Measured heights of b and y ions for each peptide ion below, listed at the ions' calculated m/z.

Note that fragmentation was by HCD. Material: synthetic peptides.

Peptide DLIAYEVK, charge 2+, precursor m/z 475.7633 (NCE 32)
• 147.113/13 [y(1)]
• 229.118/61 [b(2)]
• 246.181/39 [y(2)]
• 342.202/8 [b(3)]
• 361.708/2 [y(6)^2+]
• 375.224/11 [y(3)]
• 413.239/4 [b(4)]
• 538.287/34 [y(4)]
• 576.303/4 [b(5)]
• 609.324/100 [y(5)]
• 722.408/77 [y(6)]

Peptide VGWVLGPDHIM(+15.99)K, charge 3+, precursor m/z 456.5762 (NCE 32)
• 147.113/17 [y(1)]
• 157.097/38 [b(2)]
• 272.649/5 [y(4)^2+]
• 294.148/25 [y(2)]
• 330.163/2 [y(5)^2+]
• 343.176/100 [b(3)]
• 378.689/46 [y(6)^2+]
• 407.200/74 [y(7)^2+]
• 442.245/5 [b(4)]
• 463.742/46 [y(8)^2+]
• 513.276/14 [y(9)^2+]
• 544.291/27 [y(4)]
• 634.826/2 [y(11)^2+]
• 659.318/8 [y(5)]
• 756.371/23 [y(6)]
• 813.392/76 [y(7)]
• 926.476/40 [y(8)]
• 1025.545/9 [y(9)]

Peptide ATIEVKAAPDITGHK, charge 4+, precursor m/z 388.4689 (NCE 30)
• 147.113/20 [y(1)]
• 173.092/28 [b(2)]
• 221.624/12 [y(4)^2+]
• 256.473/1 [y(7)^3+]
• 278.166/12 [y(5)^2+]
• 284.172/28 [y(2)]
• 286.176/2 [b(3)]
• 341.193/39 [y(3)]
• 357.213/8 [b(7)^2+]
• 384.206/38 [y(7)^2+]
• 392.732/2 [b(8)^2+]
• 415.219/4 [b(4)]
• 419.725/3 [y(8)^2+]
• 442.241/100 [y(4)]
• 455.243/3 [y(9)^2+]
• 460.261/5 [y(13)^3+]
• 514.287/2 [b(5)]
• 519.291/40 [y(10)^2+]
• 555.325/29 [y(5)]
• 568.825/15 [y(11)^2+]
• 633.346/23 [y(12)^2+]
• 634.348/7 [b(13)^2+]
• 642.382/4 [b(6)]
• 670.352/23 [y(6)]
• 689.888/3 [y(13)^2+]
• 713.419/10 [b(7)]
• 767.405/54 [y(7)]
• 784.456/6 [b(8)]
• 838.442/26 [y(8)]
• 909.479/38 [y(9)]
• 996.536/3 [b(10)]
• 1037.574/6 [y(10)]

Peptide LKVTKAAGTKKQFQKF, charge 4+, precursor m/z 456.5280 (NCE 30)
• 166.086/28 [y(1)]
• 242.186/17 [b(2)]
• 285.702/2 [b(5)^2+]
• 294.181/18 [y(2)]
• 321.221/5 [b(6)^2+]
• 341.255/8 [b(3)]
• 371.213/2 [y(9)^3+]
• 376.248/1 [b(11)^3+]
• 394.893/5 [y(10)^3+]
• 413.235/7 [y(6)^2+]
• 418.572/11 [y(11)^3+]
• 422.240/3 [y(3)]
• 442.302/5 [b(4)]
• 461.270/18 [y(12)^3+]
• 477.282/4 [y(7)^2+]
• 494.952/24 [y(13)^3+]
• 499.821/3 [b(10)^2+]
• 510.644/5 [b(14)^3+]
• 527.806/4 [y(8)^2+]
• 527.975/100 [y(14)^3+]
• 553.342/4 [b(15)^3+]
• 556.317/27 [y(9)^2+]
• 569.308/7 [y(4)]
• 570.397/4 [b(5)]
• 570.674/63 [y(15)^3+]
• 591.835/34 [y(10)^2+]
• 627.354/50 [y(11)^2+]
• 691.401/26 [y(12)^2+]
• 697.367/5 [y(5)]
• 741.925/28 [y(13)^2+]
• 765.462/2 [b(14)^2+]
• 791.459/7 [y(14)^2+]
• 825.462/5 [y(6)]

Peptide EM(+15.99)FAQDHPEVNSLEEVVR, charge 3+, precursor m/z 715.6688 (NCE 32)
• 175.119/13 [y(1)]
• 274.187/5 [y(2)]
• 277.085/18 [b(2)]
• 373.256/12 [y(3)]
• 502.298/26 [y(4)]
• 631.341/61 [y(5)]
• 635.836/18 [y(11)^2+]
• 704.365/13 [y(12)^2+]
• 744.425/25 [y(6)]
• 761.878/14 [y(13)^2+]
• 825.908/13 [y(14)^2+]
• 831.457/21 [y(7)]
• 861.426/51 [y(15)^2+]
• 934.961/100 [y(16)^2+]
• 945.500/28 [y(8)]
• 1044.568/15 [y(9)]
• 1173.611/6 [y(10)]
• 1270.664/71 [y(11)]
• 1407.723/4 [y(12)]

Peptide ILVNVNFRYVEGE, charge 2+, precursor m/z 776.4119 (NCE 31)
• 148.060/10 [y(1)]
• 205.082/17 [y(2)]
• 227.175/100 [b(2)]
• 326.244/12 [b(3)]
• 334.124/7 [y(3)]
• 440.287/13 [b(4)]
• 478.787/3 [b(8)^2+]
• 539.355/7 [b(5)]
• 663.328/2 [y(11)^2+]
• 752.357/13 [y(6)]
• 899.426/12 [y(7)]
• 956.568/7 [b(8)]
• 1013.469/61 [y(8)]
• 1112.537/30 [y(9)]
• 1119.631/6 [b(9)]
• 1218.699/15 [b(10)]
• 1226.580/77 [y(10)]
• 1325.648/61 [y(11)]
• 1347.742/6 [b(11)]
• 1438.733/8 [y(12)]

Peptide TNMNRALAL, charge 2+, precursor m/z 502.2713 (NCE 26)
• 132.102/44 [y(1)]
• 203.139/71 [y(2)]
• 216.098/49 [b(2)]
• 316.223/2 [y(3)]
• 344.663/14 [b(6)^2+]
• 347.138/4 [b(3)]
• 387.260/2 [y(4)]
• 394.726/2 [y(7)^2+]
• 401.205/17 [b(7)^2+]
• 436.724/16 [b(8)^2+]
• 451.747/3 [y(8)^2+]
• 543.361/5 [y(5)]
• 617.282/7 [b(5)]
• 657.404/34 [y(6)]
• 688.320/34 [b(6)]
• 788.445/83 [y(7)]
• 801.404/100 [b(7)]
• 872.441/56 [b(8)]
• 902.488/9 [y(8)]

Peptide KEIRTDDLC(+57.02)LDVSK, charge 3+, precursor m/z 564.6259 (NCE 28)
• 147.113/38 [y(1)]
• 234.145/33 [y(2)]
• 258.145/5 [b(2)]
• 333.213/25 [y(3)]
• 361.181/3 [y(6)^2+]
• 372.206/8 [b(6)^2+]
• 429.719/22 [b(7)^2+]
• 448.240/11 [y(4)]
• 486.261/14 [b(8)^2+]
• 561.324/17 [y(5)]
• 566.277/12 [b(9)^2+]
• 622.819/3 [b(10)^2+]
• 661.324/6 [y(11)^2+]
• 680.332/48 [b(11)^2+]
• 717.867/44 [y(12)^2+]
• 721.355/27 [y(6)]
• 729.867/11 [b(12)^2+]
• 743.405/5 [b(6)]
• 773.383/17 [b(13)^2+]
• 782.388/100 [y(13)^2+]
• 834.439/8 [y(7)]
• 858.432/6 [b(7)]
• 949.466/6 [y(8)]
• 971.516/5 [b(8)]

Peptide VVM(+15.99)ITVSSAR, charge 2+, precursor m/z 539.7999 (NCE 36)
• 175.119/11 [y(1)]
• 199.144/34 [b(2)]
• 246.156/2 [y(2)]
• 333.188/5 [y(3)]
• 346.180/36 [b(3)]
• 420.220/27 [y(4)]
• 440.731/3 [y(8)^2+]
• 519.289/31 [y(5)]
• 620.336/100 [y(6)]
• 733.420/77 [y(7)]
• 880.456/22 [y(8)]
• 979.524/1 [y(9)]